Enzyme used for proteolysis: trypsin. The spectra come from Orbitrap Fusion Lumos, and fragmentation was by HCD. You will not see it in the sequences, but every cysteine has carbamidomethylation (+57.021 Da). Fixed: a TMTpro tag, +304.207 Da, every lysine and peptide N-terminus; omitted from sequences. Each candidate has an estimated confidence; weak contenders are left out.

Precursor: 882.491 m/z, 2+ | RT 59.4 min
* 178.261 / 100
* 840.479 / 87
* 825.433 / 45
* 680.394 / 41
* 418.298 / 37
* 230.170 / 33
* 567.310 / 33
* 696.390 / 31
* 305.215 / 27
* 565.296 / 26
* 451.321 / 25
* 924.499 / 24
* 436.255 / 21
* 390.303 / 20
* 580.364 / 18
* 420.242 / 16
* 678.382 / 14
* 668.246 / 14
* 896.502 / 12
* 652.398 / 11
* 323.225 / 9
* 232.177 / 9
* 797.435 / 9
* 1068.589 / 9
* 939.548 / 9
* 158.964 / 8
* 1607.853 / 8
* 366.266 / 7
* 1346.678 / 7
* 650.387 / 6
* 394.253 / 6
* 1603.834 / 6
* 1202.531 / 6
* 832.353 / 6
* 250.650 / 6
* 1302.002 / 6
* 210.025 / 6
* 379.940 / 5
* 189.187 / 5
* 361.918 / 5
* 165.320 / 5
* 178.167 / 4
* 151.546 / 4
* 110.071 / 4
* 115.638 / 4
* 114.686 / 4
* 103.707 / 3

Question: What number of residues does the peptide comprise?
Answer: It has 9 residues.

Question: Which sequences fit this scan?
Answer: IYDEVPYEK
Confidence in the match: confident, 99%
Next best: n/a

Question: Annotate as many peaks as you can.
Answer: 451.321 is y1 +K; 580.364 is y2 +E; 840.479 is y4 +PY; 939.548 is y5 +V; 1068.589 is y6 +E; 1346.678 is y8 +YD; 418.298 is b1 +I; 696.390 is b3 +YD; 825.433 is b4 +E; 924.499 is b5 +V; 678.382 is b3-H2O; 390.303 is a1; 797.435 is a4; 896.502 is a5; 305.215 is whole tag

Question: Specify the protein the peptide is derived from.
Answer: Actin filament-associated protein 1-like 1 (Afap1l1, Q8BZI0), residues 556 to 564.